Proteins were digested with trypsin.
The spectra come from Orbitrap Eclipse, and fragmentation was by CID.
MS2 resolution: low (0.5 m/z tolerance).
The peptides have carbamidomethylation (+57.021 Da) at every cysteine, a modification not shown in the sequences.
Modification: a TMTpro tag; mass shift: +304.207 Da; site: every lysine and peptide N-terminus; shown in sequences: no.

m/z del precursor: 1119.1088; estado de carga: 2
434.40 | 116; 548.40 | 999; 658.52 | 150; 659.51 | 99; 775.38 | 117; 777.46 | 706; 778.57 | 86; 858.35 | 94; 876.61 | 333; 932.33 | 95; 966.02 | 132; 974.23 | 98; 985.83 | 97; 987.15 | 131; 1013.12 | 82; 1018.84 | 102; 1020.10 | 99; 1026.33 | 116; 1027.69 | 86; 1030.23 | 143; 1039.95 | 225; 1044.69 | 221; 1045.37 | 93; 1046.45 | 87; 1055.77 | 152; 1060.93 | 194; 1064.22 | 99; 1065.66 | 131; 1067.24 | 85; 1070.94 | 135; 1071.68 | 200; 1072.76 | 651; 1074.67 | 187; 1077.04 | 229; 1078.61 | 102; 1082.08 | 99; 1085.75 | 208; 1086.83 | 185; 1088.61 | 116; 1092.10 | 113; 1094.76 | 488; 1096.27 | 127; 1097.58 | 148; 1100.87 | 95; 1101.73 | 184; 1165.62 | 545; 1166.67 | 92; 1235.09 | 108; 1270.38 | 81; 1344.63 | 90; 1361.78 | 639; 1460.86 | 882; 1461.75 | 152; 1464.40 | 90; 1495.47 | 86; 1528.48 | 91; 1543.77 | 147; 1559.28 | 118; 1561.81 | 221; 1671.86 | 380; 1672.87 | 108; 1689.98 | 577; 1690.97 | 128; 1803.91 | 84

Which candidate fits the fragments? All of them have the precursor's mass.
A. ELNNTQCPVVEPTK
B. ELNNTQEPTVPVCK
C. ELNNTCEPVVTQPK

ELNNTCEPVVTQPK, option C.

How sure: very high, 99%
Annotation:
548.40,y2
777.46,y4
876.61,y5
1072.76,y7
1361.78,y9
1690.97,y12
1803.91,y13
775.38,b4
1165.62,b7
1460.86,b10
1561.81,b11
1689.98,b12
658.52,y3-H2O
1344.63,b9-NH3
1543.77,b11-H2O
1671.86,b12-H2O
434.40,b1 or y1-NH3
778.57,y4 isotope
1166.67,b7 isotope
1461.75,b10 isotope